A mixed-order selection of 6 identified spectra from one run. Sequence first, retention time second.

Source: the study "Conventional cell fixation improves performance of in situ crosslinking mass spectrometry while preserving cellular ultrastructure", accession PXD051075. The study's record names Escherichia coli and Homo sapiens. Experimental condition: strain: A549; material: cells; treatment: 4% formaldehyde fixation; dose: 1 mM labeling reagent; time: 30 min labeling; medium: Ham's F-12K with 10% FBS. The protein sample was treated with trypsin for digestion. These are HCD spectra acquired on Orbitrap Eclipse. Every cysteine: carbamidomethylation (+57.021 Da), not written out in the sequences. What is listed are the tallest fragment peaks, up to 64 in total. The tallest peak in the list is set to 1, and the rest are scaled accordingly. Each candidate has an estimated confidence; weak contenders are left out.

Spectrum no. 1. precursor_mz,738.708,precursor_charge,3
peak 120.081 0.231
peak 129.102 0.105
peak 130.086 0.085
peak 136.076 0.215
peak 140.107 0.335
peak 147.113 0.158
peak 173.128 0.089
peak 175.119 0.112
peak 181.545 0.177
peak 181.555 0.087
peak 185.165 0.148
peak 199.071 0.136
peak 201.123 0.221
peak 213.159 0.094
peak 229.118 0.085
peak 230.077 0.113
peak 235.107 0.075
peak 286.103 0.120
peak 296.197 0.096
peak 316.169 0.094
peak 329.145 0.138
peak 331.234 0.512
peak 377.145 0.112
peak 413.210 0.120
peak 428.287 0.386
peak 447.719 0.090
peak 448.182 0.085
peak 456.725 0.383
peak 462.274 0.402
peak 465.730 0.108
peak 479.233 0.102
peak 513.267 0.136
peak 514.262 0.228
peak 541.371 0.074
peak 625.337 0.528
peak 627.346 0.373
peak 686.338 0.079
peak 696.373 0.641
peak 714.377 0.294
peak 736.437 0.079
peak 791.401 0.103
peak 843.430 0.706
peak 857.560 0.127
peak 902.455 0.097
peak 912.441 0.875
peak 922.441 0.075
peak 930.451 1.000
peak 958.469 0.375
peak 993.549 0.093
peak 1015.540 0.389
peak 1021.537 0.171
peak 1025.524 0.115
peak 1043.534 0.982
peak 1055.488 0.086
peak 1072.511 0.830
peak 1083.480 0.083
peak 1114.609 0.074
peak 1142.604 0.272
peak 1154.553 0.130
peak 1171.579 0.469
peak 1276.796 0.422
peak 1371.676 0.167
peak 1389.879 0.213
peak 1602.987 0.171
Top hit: RLEDLSESIVNDFAYMK[+56.0262]K
Match probability: 90%
Alternative assignments: none
Peak identities: F immonium (120.081), y1-H2O (129.102), y1-NH3 (130.086), Y immonium (136.076), y1 (147.113), int LS-CO (173.128), int IV-CO (185.165), int LS (201.123), int IV (213.159), int DL (229.118), int ND (230.077), int AY (235.107), int MK[+56.0262] (316.169), int VND (329.145), y2 (331.234), int NDF (377.145), b7-H2O 2+ (413.210), int NDFA (448.182), b8-H2O 2+ (456.725), y3 (462.274), b8 2+ (465.730), int YMK[+56.0262] (479.233), b9-H2O 2+ (513.267), b4 (514.262), y4 (625.337), b5 (627.346), b12 2+ (686.338), y5 (696.373), b6 (714.377), a8 (902.455), b8-H2O (912.441), b8 (930.451), y7 (958.469), a9 (1015.540), b9-H2O (1025.524), b9 (1043.534), y8-NH3 (1055.488), y8 (1072.511), a10 (1114.609), b10 (1142.604), y9-NH3 (1154.553), y9 (1171.579), b12 (1371.676)
RT: 171.6 min

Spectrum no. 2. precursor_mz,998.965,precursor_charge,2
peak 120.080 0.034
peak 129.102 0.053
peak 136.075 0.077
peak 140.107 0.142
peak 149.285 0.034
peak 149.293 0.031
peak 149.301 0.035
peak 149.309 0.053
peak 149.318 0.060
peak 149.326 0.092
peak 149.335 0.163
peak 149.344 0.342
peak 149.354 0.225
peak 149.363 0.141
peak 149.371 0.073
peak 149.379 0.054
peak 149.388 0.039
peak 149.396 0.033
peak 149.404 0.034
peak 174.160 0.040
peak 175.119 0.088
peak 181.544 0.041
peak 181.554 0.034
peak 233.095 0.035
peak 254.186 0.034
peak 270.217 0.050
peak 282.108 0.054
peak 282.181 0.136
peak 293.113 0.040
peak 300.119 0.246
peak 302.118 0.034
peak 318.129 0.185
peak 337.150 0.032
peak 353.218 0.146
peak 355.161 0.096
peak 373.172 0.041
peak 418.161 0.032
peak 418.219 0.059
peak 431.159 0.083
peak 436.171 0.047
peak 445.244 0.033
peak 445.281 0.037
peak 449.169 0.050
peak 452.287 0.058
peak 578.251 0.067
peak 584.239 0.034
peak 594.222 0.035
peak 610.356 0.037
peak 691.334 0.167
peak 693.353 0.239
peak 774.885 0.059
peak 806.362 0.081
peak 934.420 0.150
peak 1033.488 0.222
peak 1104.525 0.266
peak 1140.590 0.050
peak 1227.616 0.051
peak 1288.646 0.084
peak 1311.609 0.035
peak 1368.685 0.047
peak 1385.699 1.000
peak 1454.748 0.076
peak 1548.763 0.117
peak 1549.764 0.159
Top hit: ESTMYPK[+56.0262]AVQDLCGWR
Match probability: 90%
Alternative assignments: none
Peak identities: Y immonium (136.075), y1 (175.119), int TM (233.095), int PK[+56.0262]-CO (254.186), int PK[+56.0262] (282.181), b3-H2O (300.119), b3 (318.129), int PK[+56.0262]A (353.218), y3 (418.219), b4-H2O (431.159), int YPK[+56.0262] (445.244), b4 (449.169), int PK[+56.0262]AV (452.287), y4 (578.251), b5-H2O (594.222), y5 (691.334), y11 2+ (693.353), y12 2+ (774.885), y6 (806.362), y7 (934.420), y8 (1033.488), y9 (1104.525), y10 (1288.646), y11 (1385.699), y12 (1548.763), y12 M+1 (1549.764)
RT: 137.9 min

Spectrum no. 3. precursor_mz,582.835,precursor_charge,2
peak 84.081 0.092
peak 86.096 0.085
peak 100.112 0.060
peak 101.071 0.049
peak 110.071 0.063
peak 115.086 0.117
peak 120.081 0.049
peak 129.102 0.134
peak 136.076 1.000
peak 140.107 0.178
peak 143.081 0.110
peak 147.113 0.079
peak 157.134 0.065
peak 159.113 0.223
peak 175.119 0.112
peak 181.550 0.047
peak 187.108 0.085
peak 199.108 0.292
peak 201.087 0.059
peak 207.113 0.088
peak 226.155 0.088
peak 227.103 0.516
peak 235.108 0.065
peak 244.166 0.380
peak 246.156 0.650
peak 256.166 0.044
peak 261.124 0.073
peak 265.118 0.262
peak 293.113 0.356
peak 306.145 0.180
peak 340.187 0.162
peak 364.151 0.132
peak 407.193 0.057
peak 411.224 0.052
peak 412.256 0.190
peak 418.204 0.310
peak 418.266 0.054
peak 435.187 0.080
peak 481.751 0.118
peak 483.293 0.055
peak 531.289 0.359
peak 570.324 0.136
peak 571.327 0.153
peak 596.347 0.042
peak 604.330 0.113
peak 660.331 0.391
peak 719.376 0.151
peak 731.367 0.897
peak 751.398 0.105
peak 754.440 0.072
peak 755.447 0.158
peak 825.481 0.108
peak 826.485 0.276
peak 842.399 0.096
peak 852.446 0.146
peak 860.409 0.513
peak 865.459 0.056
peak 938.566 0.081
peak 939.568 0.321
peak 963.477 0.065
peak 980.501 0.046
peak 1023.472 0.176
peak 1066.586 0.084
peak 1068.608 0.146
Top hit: PELAK[+56.0262]SAPAPK
Match probability: 90%
Alternative assignments: none
Peak identities: K-NH3 immonium (84.081), L/I immonium (86.096), y1-H2O (129.102), y1 (147.113), a2 (199.108), y2-H2O (226.155), b2 (227.103), y2 (244.166), b3 (340.187), b4 (411.224), y4 (412.256), y5 (483.293), y6 (570.324), y7 (754.440), y8 (825.481), y9 (938.566)
RT: 50.8 min

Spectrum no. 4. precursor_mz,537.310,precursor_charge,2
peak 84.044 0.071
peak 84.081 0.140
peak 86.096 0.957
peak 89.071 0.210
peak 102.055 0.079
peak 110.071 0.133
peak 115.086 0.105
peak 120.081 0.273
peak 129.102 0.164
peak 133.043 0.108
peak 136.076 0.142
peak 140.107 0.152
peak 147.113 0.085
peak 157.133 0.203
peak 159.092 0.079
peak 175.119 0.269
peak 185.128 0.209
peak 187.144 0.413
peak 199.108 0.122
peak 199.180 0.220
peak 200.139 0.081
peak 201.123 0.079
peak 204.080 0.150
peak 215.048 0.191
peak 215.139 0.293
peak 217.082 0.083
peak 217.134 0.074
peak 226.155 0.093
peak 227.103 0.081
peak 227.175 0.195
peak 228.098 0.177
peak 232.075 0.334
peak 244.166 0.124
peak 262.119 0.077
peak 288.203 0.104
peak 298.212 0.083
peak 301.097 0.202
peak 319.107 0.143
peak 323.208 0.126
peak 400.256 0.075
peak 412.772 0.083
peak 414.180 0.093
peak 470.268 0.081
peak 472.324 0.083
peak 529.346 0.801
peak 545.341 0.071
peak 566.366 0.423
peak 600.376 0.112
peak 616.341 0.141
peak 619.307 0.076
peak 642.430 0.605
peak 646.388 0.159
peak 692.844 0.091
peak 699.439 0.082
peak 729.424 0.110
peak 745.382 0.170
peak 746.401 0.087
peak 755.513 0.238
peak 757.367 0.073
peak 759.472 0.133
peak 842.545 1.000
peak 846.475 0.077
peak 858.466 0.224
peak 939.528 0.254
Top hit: ACSLLGK[+56.0262]LR
Match probability: 90%
Alternative assignments: none
Peak identities: L/I immonium (86.096), C(cam) immonium (133.043), y1 (175.119), int LL-CO (199.180), int SL (201.123), a2 (204.080), int LL (227.175), b2 (232.075), y2 (288.203), int K[+56.0262]L (298.212), b3-H2O (301.097), b3 (319.107), y7-H2O 2+ (412.772), b4-H2O (414.180), y3 (472.324), y4 (529.346), y5 (642.430), y6 (755.513), y7 (842.545)
RT: 98.8 min

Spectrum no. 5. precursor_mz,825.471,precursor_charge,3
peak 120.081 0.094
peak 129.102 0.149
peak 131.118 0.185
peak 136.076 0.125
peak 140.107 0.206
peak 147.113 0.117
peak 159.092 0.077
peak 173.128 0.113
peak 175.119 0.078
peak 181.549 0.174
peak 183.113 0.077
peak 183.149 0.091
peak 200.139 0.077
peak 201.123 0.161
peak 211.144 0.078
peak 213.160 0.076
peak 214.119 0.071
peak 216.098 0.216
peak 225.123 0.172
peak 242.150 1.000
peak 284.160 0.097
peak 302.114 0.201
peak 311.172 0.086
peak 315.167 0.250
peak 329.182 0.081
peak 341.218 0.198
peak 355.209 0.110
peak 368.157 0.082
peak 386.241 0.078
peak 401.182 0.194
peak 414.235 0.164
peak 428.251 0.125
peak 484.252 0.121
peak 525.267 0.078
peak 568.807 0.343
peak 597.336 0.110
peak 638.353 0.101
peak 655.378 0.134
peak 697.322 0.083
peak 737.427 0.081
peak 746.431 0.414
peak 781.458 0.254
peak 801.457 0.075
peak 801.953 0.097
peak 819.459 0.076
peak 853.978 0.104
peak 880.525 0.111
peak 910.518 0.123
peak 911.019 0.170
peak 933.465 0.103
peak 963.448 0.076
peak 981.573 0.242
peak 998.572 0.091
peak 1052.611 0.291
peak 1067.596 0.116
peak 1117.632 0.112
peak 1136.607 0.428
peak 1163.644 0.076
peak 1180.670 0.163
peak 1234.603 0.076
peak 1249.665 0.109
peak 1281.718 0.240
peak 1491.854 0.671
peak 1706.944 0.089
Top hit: LQVTNVLSQPLTQATVK[+56.0262]LEHAK
Match probability: 90%
Alternative assignments: none
Peak identities: y1-H2O (129.102), y1 (147.113), int PL-CO (183.149), y2-H2O (200.139), y2-NH3 (201.123), int PL (211.144), int VL (213.160), int NV (214.119), int TN (216.098), b2-NH3 (225.123), b2 (242.150), int QVT-H2O (311.172), int VTN (315.167), int QVT (329.182), b3 (341.218), y3 (355.209), int VTNV (414.235), int TNVL (428.251), y4 (484.252), y5 (597.336), b6-NH3 (638.353), b6 (655.378), y13-H2O 2+ (737.427), y13 2+ (746.431), y6 (781.458), y14-H2O 2+ (801.457), y14-NH3 2+ (801.953), y15 2+ (853.978), y7 (880.525), y16 2+ (910.518), y16 2+ M+1 (911.019), y8 (981.573), y9 (1052.611), y19 2+ (1067.596), y10-NH3 (1163.644), y10 (1180.670), y11 (1281.718), y13 (1491.854), y15 (1706.944)
RT: 153.2 min

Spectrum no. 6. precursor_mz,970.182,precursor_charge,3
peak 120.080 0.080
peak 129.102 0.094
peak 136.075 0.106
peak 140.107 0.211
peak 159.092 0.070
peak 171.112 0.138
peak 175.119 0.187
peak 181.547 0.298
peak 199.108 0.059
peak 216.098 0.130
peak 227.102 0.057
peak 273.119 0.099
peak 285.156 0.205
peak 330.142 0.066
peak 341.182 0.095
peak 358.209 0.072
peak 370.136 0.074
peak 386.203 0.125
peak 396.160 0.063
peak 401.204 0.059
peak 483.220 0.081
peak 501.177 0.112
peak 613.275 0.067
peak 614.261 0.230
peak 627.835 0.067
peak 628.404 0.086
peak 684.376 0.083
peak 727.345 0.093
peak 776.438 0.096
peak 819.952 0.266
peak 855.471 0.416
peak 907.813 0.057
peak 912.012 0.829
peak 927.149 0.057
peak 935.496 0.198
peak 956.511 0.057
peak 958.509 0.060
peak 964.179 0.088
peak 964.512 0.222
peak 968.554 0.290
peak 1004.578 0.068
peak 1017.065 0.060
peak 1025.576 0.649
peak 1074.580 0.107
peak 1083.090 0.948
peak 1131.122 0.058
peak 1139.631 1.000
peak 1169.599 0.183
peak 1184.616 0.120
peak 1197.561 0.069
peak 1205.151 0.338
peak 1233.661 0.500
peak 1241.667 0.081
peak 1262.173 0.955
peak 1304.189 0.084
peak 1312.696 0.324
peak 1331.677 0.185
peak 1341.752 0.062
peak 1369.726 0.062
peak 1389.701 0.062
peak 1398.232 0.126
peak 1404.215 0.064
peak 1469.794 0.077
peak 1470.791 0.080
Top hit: IGNTGGMLDNILASK[+56.0262]LYRPGSVAYVSR
Match probability: 90%
Alternative assignments: none
Peak identities: Y immonium (136.075), b2 (171.112), y1 (175.119), int NT (216.098), int GNT (273.119), b3 (285.156), int GNTG (330.142), int PGSV (341.182), a4 (358.209), b4 (386.203), b6-NH3 (483.220), b7-H2O (613.275), b7-NH3 (614.261), y11 2+ (627.835), y12 2+ (684.376), b8-NH3 (727.345), y13 2+ (776.438), y14 2+ (819.952), y15 2+ (855.471), y16 2+ (912.012), y9 (935.496), p-H2O 3+ (964.179), p-NH3 3+ (964.512), y17 2+ (968.554), y18-NH3 2+ (1017.065), y18 2+ (1025.576), y19 2+ (1083.090), y20-NH3 2+ (1131.122), y20 2+ (1139.631), b23-NH3 2+ (1184.616), y21 2+ (1205.151), y22 2+ (1233.661), y23 2+ (1262.173), y24-NH3 2+ (1304.189), y24 2+ (1312.696), y25 2+ (1369.726), y26 2+ (1398.232)
RT: 170.4 min